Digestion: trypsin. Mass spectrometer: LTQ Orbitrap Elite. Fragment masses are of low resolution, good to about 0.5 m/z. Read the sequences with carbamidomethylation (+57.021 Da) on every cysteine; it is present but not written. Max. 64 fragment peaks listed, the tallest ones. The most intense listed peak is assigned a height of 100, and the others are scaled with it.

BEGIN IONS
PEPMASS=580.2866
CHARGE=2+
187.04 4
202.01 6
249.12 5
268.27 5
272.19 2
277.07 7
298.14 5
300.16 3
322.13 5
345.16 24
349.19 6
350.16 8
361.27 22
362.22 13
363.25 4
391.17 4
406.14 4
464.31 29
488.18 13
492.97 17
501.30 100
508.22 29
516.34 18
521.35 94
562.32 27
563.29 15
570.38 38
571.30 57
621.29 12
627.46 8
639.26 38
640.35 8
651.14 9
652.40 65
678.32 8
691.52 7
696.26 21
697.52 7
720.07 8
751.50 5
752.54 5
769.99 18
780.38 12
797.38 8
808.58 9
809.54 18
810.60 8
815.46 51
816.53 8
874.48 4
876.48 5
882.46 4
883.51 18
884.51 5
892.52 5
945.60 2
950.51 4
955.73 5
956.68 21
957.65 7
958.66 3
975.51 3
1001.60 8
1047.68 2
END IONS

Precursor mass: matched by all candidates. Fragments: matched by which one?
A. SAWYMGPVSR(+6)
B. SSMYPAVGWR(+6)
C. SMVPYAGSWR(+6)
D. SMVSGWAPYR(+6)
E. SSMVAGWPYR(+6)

A, that is, SAWYMGPVSR(+6). The matched b and y ions number 12 for A, 3 for B, 0 for C, 2 for D and 3 for E.

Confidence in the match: firm
Matched peaks: 268.27 = y(2); 345.16 = b(3); 349.19 = y(3)-H2O; 350.16 = y(3)-NH3; 464.31 = y(4); 501.30 = y(8)++; 508.22 = b(4); 521.35 = y(5); 571.30 = p-H2O++; 621.29 = b(5)-H2O; 639.26 = b(5); 640.35 = b(5) M+1; 652.40 = y(6); 678.32 = b(6)-H2O; 696.26 = b(6); 797.38 = y(7)-H2O; 815.46 = y(7); 816.53 = y(7) M+1; 874.48 = b(8)-H2O; 892.52 = b(8); 1001.60 = y(8)